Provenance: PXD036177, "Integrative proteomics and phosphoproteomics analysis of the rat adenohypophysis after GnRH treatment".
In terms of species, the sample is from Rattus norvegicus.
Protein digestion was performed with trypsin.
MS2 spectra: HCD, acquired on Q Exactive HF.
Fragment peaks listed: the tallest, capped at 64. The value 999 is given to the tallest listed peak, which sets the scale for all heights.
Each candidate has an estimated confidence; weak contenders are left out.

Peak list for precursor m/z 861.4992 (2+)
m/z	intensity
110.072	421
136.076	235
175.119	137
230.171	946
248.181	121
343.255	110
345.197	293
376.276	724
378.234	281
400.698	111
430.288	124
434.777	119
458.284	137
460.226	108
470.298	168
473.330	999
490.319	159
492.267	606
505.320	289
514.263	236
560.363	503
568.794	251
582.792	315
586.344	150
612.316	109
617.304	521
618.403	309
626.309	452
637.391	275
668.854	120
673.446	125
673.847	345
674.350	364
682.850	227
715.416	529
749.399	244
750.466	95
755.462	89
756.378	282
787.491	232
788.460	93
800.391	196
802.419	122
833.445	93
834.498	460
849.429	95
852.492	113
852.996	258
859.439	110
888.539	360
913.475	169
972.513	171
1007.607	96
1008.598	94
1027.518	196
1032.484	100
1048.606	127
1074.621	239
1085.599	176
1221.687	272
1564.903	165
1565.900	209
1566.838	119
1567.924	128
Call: [TMT6plex]-DLQESGLIFNK[TMT6plex]
Reliability: near certain, 99%
Mods: a TMT 6/10/11-plex tag on the N-terminus and a TMT 6/10/11-plex tag on K11
Monoisotopic mass: 1720.9765 Da
Mass error: +4.2 ppm
Explained intensity: 25%
Neutral mass: 1720.984 Da
Annotated peaks: y1 at 376.276; y2 at 490.319; y3 at 637.391; y4 at 750.466; y7 at 1007.607; b1 at 345.197; b2 at 458.284; b3 at 586.344; b5 at 802.419; b6 at 859.439; b7 at 972.513; b8 at 1085.599; a2 at 430.288; precursor-H2O++ at 852.492; precursor-NH3++ at 852.996; cleaved tag at 230.171